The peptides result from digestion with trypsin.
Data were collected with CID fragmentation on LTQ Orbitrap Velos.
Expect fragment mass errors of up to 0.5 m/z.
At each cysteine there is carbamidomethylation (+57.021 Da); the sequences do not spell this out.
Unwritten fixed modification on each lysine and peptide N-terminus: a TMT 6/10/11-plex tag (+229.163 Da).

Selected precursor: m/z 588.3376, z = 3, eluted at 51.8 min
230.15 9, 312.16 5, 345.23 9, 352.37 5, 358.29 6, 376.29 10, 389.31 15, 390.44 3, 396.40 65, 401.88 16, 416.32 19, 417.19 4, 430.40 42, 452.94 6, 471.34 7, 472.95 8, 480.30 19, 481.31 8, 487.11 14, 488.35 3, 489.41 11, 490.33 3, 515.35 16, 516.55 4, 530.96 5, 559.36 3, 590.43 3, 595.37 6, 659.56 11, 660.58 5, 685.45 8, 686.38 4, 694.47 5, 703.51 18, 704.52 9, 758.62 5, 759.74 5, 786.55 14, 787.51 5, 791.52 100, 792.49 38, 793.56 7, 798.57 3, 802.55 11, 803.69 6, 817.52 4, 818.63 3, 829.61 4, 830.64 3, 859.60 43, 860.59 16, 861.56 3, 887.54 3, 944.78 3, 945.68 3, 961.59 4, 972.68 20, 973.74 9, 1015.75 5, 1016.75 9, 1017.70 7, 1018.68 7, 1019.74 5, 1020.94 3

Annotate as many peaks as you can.
  480.30 y4
  595.37 y5 +D
  694.47 y6 +V
  791.52 y7 +P
  396.40 y7(2+)
  452.94 y8(2+) +L
  961.59 y9 +G
  530.96 y10(2+) +V
  590.43 b4
  703.51 b5 +I
  802.55 b6 +V
  401.88 b6(2+)
  859.60 b7 +G
  430.40 b7(2+)
  972.68 b8 +L
  487.11 b8(2+)
  887.54 y8-NH3
  515.35 b3-H2O
  685.45 b5-H2O
  516.55 b3-H2O M+1
  686.38 b5-H2O M+1
  704.52 b5 M+1
  792.49 y7 M+1
  803.69 b6 M+1
  860.59 b7 M+1
  973.74 b8 M+1

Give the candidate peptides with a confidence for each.
#1 TTTGIVGLPVDPHAR (confidence 0.99)